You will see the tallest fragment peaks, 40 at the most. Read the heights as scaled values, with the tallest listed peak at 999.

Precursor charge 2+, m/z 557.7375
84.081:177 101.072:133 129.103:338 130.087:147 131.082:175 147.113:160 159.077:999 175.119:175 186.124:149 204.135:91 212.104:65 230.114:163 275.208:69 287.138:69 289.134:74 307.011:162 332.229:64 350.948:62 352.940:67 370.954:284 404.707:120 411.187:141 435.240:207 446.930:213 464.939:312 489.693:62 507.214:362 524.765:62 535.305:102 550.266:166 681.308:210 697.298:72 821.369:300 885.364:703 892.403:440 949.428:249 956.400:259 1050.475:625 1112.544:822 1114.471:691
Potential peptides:
* TGAGMM[+15.9949]DC[+57.0215]KK: 55%
* TGAGM[+15.9949]MDC[+57.0215]KK: 45%
Localization is not certain.
Protein match: Elongation factor Ts (tsf, A0ABD0BS32); Position in protein: 16-25
Annotated peaks, assuming the first: 147.113 is y1, 275.208 is y2, 435.240 is y3, 550.266 is y4, 697.298 is y5, 885.364 is y7, 956.400 is y8, 507.214 is y9^2, 159.077 is b2, 230.114 is b3, 287.138 is b4, 129.103 is y1-H2O, 130.087 is y1-NH3, 821.369 is y7-CH4SO, 892.403 is y8-CH4SO, 949.428 is y9-CH4SO, 212.104 is b3-H2O, 131.082 is a2, 1114.471 is parent, 84.081 is Imm-K-NH3

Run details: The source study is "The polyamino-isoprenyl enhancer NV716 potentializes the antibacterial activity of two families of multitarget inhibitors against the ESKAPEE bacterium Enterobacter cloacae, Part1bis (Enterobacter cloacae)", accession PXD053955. Sample: Enterobacter cloacae. Recorded for this sample: strain: ATCC 23355; material: cell lysate; extract: streptavidin enrichment of click-labelled proteins. Digestion was done with trypsin. Recorded on Q Exactive Plus. Peaks come from MaxQuant's processed lists, in which most multiply charged fragments are given as 1+.